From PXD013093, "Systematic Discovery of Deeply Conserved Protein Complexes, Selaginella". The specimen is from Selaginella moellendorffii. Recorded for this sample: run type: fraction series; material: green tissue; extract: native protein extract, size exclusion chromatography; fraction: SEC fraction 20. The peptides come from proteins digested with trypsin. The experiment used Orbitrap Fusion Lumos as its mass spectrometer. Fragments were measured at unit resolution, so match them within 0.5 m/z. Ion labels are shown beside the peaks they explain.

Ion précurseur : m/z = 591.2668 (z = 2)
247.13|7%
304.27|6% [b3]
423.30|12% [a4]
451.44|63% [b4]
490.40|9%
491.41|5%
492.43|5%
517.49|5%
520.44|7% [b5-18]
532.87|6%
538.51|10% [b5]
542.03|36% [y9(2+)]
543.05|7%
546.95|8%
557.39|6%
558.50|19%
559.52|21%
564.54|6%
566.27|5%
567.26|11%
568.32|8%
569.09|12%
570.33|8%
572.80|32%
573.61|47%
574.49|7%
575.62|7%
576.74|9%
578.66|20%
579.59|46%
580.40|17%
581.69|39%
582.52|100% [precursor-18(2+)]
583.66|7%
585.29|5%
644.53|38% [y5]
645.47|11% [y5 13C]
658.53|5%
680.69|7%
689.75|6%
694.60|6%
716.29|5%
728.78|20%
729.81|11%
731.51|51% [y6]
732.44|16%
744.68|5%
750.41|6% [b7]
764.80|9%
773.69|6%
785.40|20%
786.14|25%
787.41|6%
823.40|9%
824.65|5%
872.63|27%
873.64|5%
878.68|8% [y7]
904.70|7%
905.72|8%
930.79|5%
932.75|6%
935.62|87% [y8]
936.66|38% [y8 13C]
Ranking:
1. VM[Oxidation]GFSPDEQR (0.99)
Calculated monoisotopic mass: 1180.5183 Da
Precursor mass error: +0.7 ppm
Backbone bonds with an ion: 6 of 9
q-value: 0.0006
Precursor neutral mass: 1180.519 Da
Order not shown by the fragments: P6-D7, E8-R10